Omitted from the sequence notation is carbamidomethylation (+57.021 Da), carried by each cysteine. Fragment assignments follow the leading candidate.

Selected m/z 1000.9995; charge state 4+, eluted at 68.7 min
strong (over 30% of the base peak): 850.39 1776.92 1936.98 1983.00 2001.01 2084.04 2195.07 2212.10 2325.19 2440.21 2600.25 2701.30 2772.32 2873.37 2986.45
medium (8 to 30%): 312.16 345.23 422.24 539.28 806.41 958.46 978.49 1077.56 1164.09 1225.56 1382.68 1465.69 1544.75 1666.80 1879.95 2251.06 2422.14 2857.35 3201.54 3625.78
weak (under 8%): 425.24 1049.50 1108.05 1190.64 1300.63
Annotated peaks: y3 = 345.23; y9 = 1049.50; y12 = 1382.68; y16 = 1879.95; y17 = 1936.98; y18 = 2084.04; y19 = 2212.10; y20 = 2325.19; y21 = 2440.21; y22 = 2600.25; y22++ = 1300.63; y23 = 2701.30; y24 = 2772.32; y25 = 2873.37; y25+++ = 958.46; y26 = 2986.45; y28 = 3201.54; y32 = 3625.78; y19-NH3 = 2195.07; int. PVD = 312.16; int. PVDI = 425.24; int. PVDIN = 539.28
Interpretation: VEFPVDINTLTATCDIQFGNVQRPVHTNTSWDVAR
Probability correct: 90%
Modified residues: only the fixed ones | Monoisotopic mass: 3999.9537 Da | Precursor error: +3.8 ppm | Cleavages seen: 16 of 34

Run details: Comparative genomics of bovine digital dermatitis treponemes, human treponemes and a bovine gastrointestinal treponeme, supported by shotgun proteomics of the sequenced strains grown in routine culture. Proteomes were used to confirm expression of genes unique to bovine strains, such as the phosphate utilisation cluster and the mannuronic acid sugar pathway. Conditions of this sample: organism: Treponema phagedenis; material: cell pellet. Cleaved with trypsin. The spectra were recorded on Q Exactive.